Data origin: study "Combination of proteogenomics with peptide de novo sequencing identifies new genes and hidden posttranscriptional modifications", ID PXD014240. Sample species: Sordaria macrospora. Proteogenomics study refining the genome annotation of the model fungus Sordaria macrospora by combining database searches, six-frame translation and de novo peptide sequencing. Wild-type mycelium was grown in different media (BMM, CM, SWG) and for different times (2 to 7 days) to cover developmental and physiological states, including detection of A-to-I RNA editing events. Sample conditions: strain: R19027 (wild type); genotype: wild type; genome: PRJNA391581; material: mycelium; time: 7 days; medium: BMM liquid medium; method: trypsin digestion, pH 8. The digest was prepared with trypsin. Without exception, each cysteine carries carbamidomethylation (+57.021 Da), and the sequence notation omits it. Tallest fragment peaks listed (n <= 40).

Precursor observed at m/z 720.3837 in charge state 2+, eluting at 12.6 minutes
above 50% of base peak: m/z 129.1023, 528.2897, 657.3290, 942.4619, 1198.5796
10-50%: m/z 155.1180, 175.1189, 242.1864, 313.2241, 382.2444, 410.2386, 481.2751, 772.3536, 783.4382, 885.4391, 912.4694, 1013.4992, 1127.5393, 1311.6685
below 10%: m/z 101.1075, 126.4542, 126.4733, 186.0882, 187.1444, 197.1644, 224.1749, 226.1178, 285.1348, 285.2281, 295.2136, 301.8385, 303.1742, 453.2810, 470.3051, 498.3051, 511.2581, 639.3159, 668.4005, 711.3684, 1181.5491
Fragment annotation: y8 = 942.4619, y11 = 1198.5796, y4 = 528.2897, y5 = 657.3290, y9 = 1013.4992, y10 = 1127.5393, y6 = 772.3536, y12 = 1311.6685, b8 = 783.4382, b9 = 912.4694, b4-NH3 = 410.2386, y7 = 885.4391, b5-NH3 = 481.2751, y1 = 175.1189, b2 = 242.1864, b3 = 313.2241, b5 = 498.3051, y5-H2O = 639.3159, a1 = 101.1075, y4-NH3 = 511.2581, internal AN = 186.0882, a5 = 470.3051, precursor-H2O++ = 711.3684, y2 = 303.1742, y11-NH3 = 1181.5491, b7 = 668.4005, b3-H2O = 295.2136, a3 = 285.2281, internal PQ = 226.1178, b2-H2O = 224.1749
Top candidate: KLANAGLDEPQQR, secure
Monoisotopic mass: 1438.7528 Da; Precursor mass error: +0.0 ppm; Share of listed intensity explained: 82%; Backbone bonds with an ion: 11 of 12; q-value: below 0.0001; Protein match: Eukaryotic translation initiation factor 3 subunit M (SMACR_00633, A0A8S8ZYU7); Position in protein: 400-412; Organism: Sordaria macrospora; Neutral mass: 1438.753 Da; Stretches of unproven order: P10-Q11